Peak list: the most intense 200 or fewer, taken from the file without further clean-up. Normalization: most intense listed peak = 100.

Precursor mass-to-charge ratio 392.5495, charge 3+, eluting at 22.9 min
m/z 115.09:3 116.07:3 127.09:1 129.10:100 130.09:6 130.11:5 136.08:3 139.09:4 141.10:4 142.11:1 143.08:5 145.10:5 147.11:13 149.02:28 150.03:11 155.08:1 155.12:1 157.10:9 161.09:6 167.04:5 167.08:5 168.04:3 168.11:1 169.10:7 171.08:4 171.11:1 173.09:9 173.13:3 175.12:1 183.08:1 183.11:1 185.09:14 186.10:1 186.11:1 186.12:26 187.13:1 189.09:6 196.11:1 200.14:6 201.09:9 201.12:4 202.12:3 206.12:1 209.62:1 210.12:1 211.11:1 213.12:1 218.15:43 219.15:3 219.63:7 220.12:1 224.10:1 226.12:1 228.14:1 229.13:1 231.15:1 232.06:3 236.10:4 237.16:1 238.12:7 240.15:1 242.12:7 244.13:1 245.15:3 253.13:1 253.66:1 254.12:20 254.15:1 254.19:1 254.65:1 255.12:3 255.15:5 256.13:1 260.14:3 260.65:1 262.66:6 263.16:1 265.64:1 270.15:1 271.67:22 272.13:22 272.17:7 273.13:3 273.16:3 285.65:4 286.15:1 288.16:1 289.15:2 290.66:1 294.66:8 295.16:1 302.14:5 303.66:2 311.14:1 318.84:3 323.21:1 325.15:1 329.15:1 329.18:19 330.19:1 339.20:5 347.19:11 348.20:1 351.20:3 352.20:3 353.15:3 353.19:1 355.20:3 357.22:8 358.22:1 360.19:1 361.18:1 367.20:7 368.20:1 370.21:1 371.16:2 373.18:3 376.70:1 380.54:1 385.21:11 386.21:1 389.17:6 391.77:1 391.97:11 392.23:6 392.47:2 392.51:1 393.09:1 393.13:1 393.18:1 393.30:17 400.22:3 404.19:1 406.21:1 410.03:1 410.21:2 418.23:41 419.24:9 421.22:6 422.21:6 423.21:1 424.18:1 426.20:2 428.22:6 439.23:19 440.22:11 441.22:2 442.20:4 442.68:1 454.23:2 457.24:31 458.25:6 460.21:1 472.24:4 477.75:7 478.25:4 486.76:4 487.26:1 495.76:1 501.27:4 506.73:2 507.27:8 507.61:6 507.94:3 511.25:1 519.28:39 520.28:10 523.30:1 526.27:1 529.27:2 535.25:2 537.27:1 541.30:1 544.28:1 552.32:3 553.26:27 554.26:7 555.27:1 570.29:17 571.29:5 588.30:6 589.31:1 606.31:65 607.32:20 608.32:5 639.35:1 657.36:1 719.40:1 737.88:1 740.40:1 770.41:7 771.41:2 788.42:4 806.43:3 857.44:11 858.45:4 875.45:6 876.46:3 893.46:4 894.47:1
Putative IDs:
#1 GKPSSLSTAEAK, 0.99
Modified residues: none
Calculated monoisotopic mass: 1174.6194 Da
Intensity explained: 62%
Bond coverage: 10 of 11
Protein: Mitotic interactor and substrate of PLK1 (MISP, Q8IVT2)
Organism: Homo sapiens
Precursor neutral mass: 1174.627 Da
Peaks accounted for: 147.11 is y1 | 218.15 is y2 | 347.19 is y3 | 418.23 is y4 | 209.62 is y4++ | 519.28 is y5 | 260.14 is y5++ | 606.31 is y6 | 303.66 is y6++ | 719.40 is y7 | 806.43 is y8 | 893.46 is y9 | 495.76 is y10++ | 186.12 is b2 | 370.21 is b4 | 457.24 is b5 | 229.13 is b5++ | 657.36 is b7 | 329.18 is b7++ | 129.10 is y1-H2O | 130.09 is y1-NH3 | 200.14 is y2-H2O | 201.12 is y2-NH3 | 400.22 is y4-H2O | 501.27 is y5-H2O | 588.30 is y6-H2O | 294.66 is y6-H2O++ | 788.42 is y8-H2O | 875.45 is y9-H2O | 486.76 is y10-H2O++ | 168.11 is b2-H2O | 169.10 is b2-NH3 | 352.20 is b4-H2O | 353.19 is b4-NH3 | 439.23 is b5-H2O | 440.22 is b5-NH3 | 220.12 is b5-H2O++ | 552.32 is b6-H2O | 639.35 is b7-H2O | 740.40 is b8-H2O | 145.10 is internal TA-CO | 155.08 is internal TA-H2O | 157.10 is internal PS-CO | 161.09 is internal ST-CO | 167.08 is internal PS-H2O | 171.08 is internal ST-H2O | 173.09 is internal TA | 183.08 is internal AE-H2O | 185.09 is internal PS | 189.09 is internal ST | 201.09 is internal AE | 254.12 is internal PSS-H2O | 270.15 is internal SSL-H2O | 272.13 is internal PSS | 288.16 is internal SSL | 302.14 is internal TAE | 373.18 is internal TAEA | 385.21 is internal PSSL | 389.17 is internal STAE | 472.24 is internal PSSLS | 130.11 is y1-H2O isotope | 186.10 is internal PS isotope | 187.13 is b2 isotope | 219.15 is y2 isotope | 260.65 is y5++ isotope | 273.13 is internal PSS isotope | 295.16 is y6-H2O++ isotope | 348.20 is y3 isotope | 419.24 is y4 isotope | 441.22 is b5-NH3 isotope | 458.25 is b5 isotope | 520.28 is y5 isotope | 589.31 is y6-H2O isotope | 607.32 is y6 isotope | 608.32 is y6 2nd isotope | 876.46 is y9-H2O isotope | 894.47 is y9 isotope

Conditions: Sampled organism(s): Homo sapiens. MS/MS fragmentation: HCD.